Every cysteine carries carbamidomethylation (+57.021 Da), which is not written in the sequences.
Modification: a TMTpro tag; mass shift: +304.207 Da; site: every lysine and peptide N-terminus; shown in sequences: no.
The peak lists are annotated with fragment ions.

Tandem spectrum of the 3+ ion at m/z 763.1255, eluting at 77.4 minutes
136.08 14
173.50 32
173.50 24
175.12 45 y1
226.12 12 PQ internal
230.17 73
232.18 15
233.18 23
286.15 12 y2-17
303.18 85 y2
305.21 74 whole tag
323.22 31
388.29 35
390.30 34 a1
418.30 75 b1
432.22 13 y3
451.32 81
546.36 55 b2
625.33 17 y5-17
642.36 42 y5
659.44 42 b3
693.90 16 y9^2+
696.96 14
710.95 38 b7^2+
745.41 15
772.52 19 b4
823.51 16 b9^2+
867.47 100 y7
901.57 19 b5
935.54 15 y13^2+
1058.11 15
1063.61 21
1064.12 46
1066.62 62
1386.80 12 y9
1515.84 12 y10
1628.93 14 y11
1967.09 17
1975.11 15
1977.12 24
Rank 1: LQILESKPQPLEQR, 0.99
Elemental formula: C90[13C]14H177N23[15N]4O29; Bond coverage: 10 of 13; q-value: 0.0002; Stretches of unproven order: S6-K7, P8-Q9, P10-L11

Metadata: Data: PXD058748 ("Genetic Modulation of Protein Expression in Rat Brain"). The specimen is from Rattus norvegicus. Recorded for this sample: material: whole brain. Cleavage enzyme: trypsin. Run on Orbitrap Fusion, fragmented with HCD.